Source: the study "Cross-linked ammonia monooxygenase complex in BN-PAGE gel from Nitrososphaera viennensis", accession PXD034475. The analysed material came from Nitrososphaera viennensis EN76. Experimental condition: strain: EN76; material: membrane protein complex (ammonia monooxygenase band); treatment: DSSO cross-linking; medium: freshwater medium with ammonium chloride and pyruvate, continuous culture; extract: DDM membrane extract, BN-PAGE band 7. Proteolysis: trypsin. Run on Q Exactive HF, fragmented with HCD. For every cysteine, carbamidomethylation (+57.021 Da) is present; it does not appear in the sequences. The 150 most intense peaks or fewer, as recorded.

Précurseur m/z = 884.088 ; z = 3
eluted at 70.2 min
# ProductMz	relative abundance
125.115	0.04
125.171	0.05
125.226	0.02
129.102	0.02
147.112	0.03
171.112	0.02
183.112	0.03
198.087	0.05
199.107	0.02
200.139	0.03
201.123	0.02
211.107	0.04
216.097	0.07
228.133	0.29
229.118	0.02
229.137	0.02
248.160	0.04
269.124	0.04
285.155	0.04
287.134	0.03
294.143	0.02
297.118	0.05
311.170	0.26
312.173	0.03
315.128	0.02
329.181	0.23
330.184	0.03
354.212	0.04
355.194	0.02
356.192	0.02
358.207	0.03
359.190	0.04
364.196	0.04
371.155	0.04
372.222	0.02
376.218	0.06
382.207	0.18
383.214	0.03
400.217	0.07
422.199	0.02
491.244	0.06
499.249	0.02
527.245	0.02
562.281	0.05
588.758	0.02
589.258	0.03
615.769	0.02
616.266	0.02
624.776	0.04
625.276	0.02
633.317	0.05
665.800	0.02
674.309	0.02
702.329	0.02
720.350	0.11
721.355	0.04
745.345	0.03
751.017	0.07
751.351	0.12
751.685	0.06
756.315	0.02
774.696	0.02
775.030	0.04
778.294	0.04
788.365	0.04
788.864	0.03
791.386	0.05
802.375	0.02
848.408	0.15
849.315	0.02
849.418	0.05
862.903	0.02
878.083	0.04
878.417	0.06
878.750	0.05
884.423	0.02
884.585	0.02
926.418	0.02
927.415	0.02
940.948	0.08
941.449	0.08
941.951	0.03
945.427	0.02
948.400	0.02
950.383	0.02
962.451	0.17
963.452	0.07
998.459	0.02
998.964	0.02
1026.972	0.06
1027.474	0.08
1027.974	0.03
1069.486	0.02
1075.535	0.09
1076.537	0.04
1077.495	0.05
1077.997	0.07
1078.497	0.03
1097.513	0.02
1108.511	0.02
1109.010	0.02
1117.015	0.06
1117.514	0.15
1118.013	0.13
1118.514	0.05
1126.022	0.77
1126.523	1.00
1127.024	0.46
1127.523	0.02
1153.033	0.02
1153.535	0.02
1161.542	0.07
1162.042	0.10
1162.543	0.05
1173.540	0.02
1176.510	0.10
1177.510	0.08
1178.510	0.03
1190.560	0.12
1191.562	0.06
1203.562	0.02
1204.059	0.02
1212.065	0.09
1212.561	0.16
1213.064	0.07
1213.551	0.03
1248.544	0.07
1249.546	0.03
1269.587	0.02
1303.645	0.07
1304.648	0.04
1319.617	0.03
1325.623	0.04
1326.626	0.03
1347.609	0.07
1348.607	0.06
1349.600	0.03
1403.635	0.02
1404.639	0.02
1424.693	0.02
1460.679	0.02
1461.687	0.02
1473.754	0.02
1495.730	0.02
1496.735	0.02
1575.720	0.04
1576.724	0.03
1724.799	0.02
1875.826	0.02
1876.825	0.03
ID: INTAPTGDGVNDAVIDLNGASAADQTK and a sodium ion in place of a proton (+21.982 Da), position not fixed by the fragments 0.90
From protein: Uncharacterized protein (NVIE_016740, A0A060HS03)
Location: 141-167
Taxon: Nitrososphaera viennensis
Observed mass: 2649.242 Da
Identified fragments:
mz,ion
129.102,y1-H2O
147.112,y1
171.112,int(AV)
198.087,int(NT-H2O)
199.107,int(PT)
200.139,a2
201.123,int(ID-CO)
211.107,b2-NH3
216.097,int(NT)
228.133,b2
229.118,int(ID)
229.137,b2+i
248.160,y2
269.124,int(NTA-H2O)
285.155,int(LNG)
287.134,int(NTA)
311.170,b3-H2O
312.173,b3-H2O+i
315.128,int(ADQ)
329.181,b3
330.184,b3+i
356.192,int(LNGA)
358.207,y3-H2O
359.190,y3-NH3
371.155,int(PTGD)
372.222,a4
376.218,y3
382.207,b4-H2O
383.214,b4-H2O+i
400.217,b4
491.244,y4
527.245,int(PTGDGV)
562.281,y5
633.317,y6
720.350,y7
721.355,y7+i
774.696,y24³⁺
775.030,y24³⁺+i
791.386,y8
848.408,y9
849.418,y9+i
862.903,y17²⁺
878.083,p-H2O³⁺
878.417,p-H2O³⁺+i
878.750,p-H2O³⁺+2i
940.948,y19²⁺
941.449,y19²⁺+i
941.951,y19²⁺+2i
945.427,y10-NH3
962.451,y10
963.452,y10+i
998.459,y20²⁺
998.964,y20²⁺+i
1026.972,y21²⁺
1027.474,y21²⁺+i
1027.974,y21²⁺+2i
1075.535,y11
1076.537,y11+i
1077.495,y22²⁺
1077.997,y22²⁺+i
1078.497,y22²⁺+2i
1117.015,y23-H2O²⁺
1117.514,y23-NH3²⁺
1118.013,y23-NH3²⁺+i
1118.514,y23-NH3²⁺+2i
1126.022,y23²⁺
1126.523,y23²⁺+i
1127.024,y23²⁺+2i
1127.523,y23²⁺+3i
1161.542,y24²⁺
1162.042,y24²⁺+i
1162.543,y24²⁺+2i
1173.540,y12-NH3
1190.560,y12
1191.562,y12+i
1212.065,y25²⁺
1212.561,y25²⁺+i
1213.064,y25²⁺+2i
1248.544,b13
1249.546,b13+i
1303.645,y13
1304.648,y13+i
1319.617,a14
1325.623,p²⁺
1347.609,b14
1348.607,b14+i
1349.600,b14+2i
1473.754,y15
1575.720,b16
1576.724,b16+i
1724.799,y17